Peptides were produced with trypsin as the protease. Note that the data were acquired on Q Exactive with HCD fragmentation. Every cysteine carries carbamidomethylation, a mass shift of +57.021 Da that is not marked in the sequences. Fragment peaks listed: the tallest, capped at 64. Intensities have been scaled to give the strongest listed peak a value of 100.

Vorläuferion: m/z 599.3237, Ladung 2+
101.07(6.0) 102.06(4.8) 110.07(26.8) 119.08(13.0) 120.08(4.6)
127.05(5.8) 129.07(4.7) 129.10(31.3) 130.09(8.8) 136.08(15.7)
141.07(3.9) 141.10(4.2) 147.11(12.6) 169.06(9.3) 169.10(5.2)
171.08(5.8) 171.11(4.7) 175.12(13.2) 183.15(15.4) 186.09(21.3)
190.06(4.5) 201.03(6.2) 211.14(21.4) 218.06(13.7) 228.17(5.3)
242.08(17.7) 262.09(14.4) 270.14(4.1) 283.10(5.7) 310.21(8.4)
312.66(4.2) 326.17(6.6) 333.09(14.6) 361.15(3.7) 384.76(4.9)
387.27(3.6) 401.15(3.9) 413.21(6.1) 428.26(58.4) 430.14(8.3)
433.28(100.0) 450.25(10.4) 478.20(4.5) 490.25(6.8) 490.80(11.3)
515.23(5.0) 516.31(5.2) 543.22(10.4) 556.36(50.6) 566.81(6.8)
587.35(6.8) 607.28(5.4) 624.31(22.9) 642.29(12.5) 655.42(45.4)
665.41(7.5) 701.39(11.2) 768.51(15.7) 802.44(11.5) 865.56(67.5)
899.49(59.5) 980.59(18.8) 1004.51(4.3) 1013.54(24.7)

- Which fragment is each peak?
  y1 (175.12); y4 (428.26); y5 (556.36); y6 (655.42); y7 (768.51); y7++ (384.76); y8 (865.56); y8++ (433.28); y9 (980.59); y9++ (490.80); b2 (218.06); b3 (333.09); b4 (430.14); b5 (543.22); b6 (642.29); a2 (190.06); a5 (515.23); int(PL-CO) (183.15); int(PL) (211.14); int(VK) (228.17); int(PLV) (310.21); int(DPL) (326.17)

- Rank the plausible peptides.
  GCDPLVKPVGR
Reliability: very high, 99%

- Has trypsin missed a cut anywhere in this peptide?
  Zero.

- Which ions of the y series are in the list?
  y1, y4, y5, y6, y7, y8 and y9.

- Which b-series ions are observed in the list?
  b2, b3, b4, b5 and b6.